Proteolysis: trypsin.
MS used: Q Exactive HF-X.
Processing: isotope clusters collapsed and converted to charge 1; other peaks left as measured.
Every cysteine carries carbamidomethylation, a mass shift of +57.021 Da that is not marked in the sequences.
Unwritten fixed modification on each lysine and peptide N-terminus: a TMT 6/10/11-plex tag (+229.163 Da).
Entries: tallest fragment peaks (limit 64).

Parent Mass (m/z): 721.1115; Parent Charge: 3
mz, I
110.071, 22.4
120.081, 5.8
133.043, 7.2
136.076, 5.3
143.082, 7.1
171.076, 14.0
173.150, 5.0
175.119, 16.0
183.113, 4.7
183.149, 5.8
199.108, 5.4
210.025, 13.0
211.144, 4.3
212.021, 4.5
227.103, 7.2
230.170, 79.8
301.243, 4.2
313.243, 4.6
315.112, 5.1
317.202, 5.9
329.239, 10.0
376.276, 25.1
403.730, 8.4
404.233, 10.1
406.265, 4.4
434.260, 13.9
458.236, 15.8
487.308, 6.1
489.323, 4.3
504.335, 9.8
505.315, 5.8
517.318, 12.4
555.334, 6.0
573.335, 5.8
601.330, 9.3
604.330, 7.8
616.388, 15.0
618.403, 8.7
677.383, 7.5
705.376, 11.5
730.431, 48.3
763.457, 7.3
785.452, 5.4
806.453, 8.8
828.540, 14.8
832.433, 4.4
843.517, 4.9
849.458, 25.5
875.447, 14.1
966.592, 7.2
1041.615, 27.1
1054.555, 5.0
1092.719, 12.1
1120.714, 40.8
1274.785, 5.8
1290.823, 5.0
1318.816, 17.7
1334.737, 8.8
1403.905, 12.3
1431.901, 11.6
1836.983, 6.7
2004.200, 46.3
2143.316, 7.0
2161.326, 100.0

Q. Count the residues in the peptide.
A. It has 13 residues.

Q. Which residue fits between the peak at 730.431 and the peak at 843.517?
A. A gap of 113.086 fits leucine or isoleucine (L/I), residue mass 113.084.

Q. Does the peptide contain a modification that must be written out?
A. The answer is no.

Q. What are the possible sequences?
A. SSLVFKPTLPEQK - 0.99

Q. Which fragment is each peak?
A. 120.08 is imm(F), 230.17 is cleaved tag, 317.20 is b1, 376.28 is y1, 404.23 is b2, 487.31 is y2-NH3, 489.32 is a3, 504.34 is y2, 517.32 is b3, 616.39 is b4, 730.43 is y4, 763.46 is b5, 843.52 is y5, 1041.62 is y7, 1092.72 is a6, 1120.71 is b6, 1290.82 is a8, 1318.82 is b8, 1403.91 is a9, 1431.90 is b9, 2161.33 is precursor

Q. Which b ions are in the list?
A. b1, b2, b3, b4, b5, b6, b8 and b9.

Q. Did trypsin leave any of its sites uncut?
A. No, none.